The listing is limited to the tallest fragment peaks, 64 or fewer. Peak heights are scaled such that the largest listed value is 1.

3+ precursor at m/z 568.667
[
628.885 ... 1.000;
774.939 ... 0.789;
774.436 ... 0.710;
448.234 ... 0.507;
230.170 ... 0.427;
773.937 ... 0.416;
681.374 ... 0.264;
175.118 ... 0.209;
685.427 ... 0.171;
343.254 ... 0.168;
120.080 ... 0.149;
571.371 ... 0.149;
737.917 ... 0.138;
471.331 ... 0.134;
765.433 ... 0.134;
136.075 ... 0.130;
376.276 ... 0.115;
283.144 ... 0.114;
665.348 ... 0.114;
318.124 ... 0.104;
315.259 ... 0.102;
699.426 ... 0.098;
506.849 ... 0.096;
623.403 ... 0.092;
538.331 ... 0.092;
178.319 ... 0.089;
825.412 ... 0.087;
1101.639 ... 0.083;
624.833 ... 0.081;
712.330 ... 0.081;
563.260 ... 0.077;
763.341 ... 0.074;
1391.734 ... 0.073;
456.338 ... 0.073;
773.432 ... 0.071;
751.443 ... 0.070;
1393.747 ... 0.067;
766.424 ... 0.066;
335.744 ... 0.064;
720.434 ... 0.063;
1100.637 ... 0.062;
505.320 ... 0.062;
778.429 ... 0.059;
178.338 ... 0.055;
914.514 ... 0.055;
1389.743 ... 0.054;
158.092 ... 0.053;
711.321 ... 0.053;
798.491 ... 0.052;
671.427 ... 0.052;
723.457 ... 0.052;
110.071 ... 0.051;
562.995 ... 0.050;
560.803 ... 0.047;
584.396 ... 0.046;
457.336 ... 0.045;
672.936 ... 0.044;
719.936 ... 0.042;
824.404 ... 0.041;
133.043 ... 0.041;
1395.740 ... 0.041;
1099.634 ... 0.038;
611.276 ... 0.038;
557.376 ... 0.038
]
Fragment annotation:
* 133.04 = Imm-C(cam)
* 158.09 = y1-NH3
* 175.12 = y1
* 230.17 = cleaved tag
* 315.26 = a1
* 318.12 = y2-NH3
* 343.25 = b1
* 448.23 = y3
* 456.34 = b2
* 471.33 = b4++
* 506.85 = b5++
* 560.80 = y7++
* 563.00 = precursor-NH3+++
* 563.26 = y4
* 571.37 = b6++
* 584.40 = b3
* 624.83 = y8++
* 628.89 = b7++
* 681.37 = y9++
* 685.43 = b8++
* 763.34 = y6
Proposed peptides:
- [TMT6plex]-ILQK[TMT6plex]AEDLC[Carbamidomethyl]R, 99%
Modifications: a TMT 6/10/11-plex tag on the N-terminus, a TMT 6/10/11-plex tag on K4 and carbamidomethylation on C9
Formula: C68[13C]8H132N18[15N]2O21S
Calculated monoisotopic mass: 1702.9806 Da
Matched intensity: 44%
Bonds covered: 9 of 9
From protein: Signal recognition particle subunit SRP72 (SRP72, O76094)
Protein positions: 198-207
Protein's organism: Homo sapiens
Measured neutral mass: 1702.979 Da

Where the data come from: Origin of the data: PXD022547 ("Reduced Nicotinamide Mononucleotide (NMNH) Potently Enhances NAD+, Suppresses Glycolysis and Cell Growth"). Taxonomy: Homo sapiens. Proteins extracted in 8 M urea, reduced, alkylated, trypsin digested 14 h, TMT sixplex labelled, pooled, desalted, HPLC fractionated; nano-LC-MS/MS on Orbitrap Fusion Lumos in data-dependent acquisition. The sample: material: cultured cells. Proteolysis was carried out with trypsin. The instrument in this experiment was Orbitrap Fusion Lumos; ions were fragmented by HCD.